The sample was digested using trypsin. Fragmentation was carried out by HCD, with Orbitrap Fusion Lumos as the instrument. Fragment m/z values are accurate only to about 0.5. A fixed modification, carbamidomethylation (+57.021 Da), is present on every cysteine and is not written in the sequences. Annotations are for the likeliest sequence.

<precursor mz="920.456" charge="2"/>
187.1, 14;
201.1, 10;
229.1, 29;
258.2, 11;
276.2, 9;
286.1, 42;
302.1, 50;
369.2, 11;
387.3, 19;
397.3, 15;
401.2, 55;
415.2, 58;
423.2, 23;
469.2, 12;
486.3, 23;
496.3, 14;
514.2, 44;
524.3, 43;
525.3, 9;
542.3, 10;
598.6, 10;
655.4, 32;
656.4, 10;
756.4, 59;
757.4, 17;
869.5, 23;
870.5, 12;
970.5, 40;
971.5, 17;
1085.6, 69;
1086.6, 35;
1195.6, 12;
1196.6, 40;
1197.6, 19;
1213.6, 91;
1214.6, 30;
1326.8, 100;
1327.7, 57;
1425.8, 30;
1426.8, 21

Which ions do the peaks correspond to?
201.1 (a2) | 229.1 (b2) | 258.2 (a3 or y2-H2O) | 276.2 (y2) | 286.1 (b3) | 387.3 (a4) | 397.3 (b4-H2O) | 415.2 (b4) | 423.2 (y3) | 486.3 (a5) | 496.3 (b5-H2O) | 514.2 (b5) | 524.3 (y4) | 525.3 (y4 iso1) | 598.6 (y10-H2O(2+)) | 655.4 (y5) | 656.4 (y5 iso1) | 756.4 (y6) | 757.4 (y6 iso1) | 869.5 (y7) | 870.5 (b8) | 970.5 (y8) | 1085.6 (y9) | 1086.6 (y9 iso1) | 1195.6 (y10-H2O) | 1196.6 (y10-NH3) | 1197.6 (y10-NH3 iso1) | 1213.6 (y10) | 1214.6 (y10 iso1) | 1326.8 (y11) | 1327.7 (y11 iso1) | 1425.8 (y12) | 1426.8 (y12 iso1)

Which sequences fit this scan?
1. IDGEVLQDTITMTFEK (prob. 0.99)

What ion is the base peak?
Peak m/z 1326.8 -> y11: the last 11 residues (LQDTITMTFEK), charge 1+.

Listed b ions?
b2, b3, b4, b5 and b8.